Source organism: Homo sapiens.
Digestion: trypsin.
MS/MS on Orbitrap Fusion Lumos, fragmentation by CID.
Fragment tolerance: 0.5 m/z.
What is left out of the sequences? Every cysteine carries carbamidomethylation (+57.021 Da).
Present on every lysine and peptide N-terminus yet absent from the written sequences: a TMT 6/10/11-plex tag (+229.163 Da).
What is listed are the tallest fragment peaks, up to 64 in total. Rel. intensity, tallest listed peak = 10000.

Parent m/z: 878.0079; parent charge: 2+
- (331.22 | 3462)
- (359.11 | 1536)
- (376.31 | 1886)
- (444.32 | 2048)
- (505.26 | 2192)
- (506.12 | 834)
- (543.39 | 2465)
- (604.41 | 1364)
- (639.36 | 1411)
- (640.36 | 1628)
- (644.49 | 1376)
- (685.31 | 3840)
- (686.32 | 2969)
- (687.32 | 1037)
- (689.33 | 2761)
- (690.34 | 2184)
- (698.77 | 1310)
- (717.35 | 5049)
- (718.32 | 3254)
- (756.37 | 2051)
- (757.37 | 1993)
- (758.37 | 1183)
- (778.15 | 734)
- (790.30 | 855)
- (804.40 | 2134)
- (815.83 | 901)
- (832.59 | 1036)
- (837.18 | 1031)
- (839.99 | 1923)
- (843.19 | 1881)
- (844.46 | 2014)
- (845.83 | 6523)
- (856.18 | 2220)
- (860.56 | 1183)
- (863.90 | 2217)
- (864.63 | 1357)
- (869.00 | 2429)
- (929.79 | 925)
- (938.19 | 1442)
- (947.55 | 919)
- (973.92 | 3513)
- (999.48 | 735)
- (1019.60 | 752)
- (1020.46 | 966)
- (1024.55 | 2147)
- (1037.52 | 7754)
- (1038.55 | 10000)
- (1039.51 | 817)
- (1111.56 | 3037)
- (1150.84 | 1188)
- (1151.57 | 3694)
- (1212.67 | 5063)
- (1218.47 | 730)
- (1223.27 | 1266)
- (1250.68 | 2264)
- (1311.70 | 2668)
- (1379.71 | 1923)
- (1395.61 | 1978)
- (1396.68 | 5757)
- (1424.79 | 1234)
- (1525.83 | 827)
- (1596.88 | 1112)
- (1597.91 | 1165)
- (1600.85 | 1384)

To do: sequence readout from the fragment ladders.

A neutral mass of 1754.001 Da follows from the precursor at m/z 878.0079 with charge 2+.

For the y series, read from the C-terminus and start from water plus a proton (19.018):
y1 376.31: +357.29 = K(+229.16)
y2 505.26: +128.95 = E
y3 604.41: +99.15 = V
y4 717.35: +112.94 = L/I
y5 864.63: +147.28 = F
y6 1024.55: +159.92 = C(+57.02)
y7 1111.56: +87.01 = S
y8 1212.67: +101.11 = T
y9 1311.70: +99.03 = V
y10 1424.79: +113.09 = L/I
MH+ - last y ion: 330.22 = T with the terminal +229.16

The b series is read from the N-terminus and starts from a proton (1.007):
b1 331.22: +330.21 = T with the terminal +229.16
b2 444.32: +113.10 = L/I
b3 543.39: +99.07 = V
b4 644.49: +101.10 = T
b(n) 1038.55: +394.06 = an unresolved gap
b(n) 1151.57: +113.02 = L/I
b(n) 1250.68: +99.11 = V
b(n) 1379.71: +129.03 = E
What remains between the final b ion and the whole peptide (MH+, less water)? 357.29 = K(+229.16)

The peptide in the match is TLVTSCFLVEK, at 1754.005 Da by calculation. The ladders do not distinguish L from I.

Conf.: 99%
Peak annotations: 331.22 (b1), 376.31 (y1), 444.32 (b2), 505.26 (y2), 506.12 (y2 13C), 543.39 (b3), 604.41 (y3), 644.49 (b4), 717.35 (y4), 864.63 (y5), 869.00 (precursor-H2O 2+), 1020.46 (b7-H2O), 1024.55 (y6), 1038.55 (b7), 1039.51 (b7 13C), 1111.56 (y7), 1151.57 (b8), 1212.67 (y8), 1250.68 (b9), 1311.70 (y9), 1379.71 (b10), 1424.79 (y10)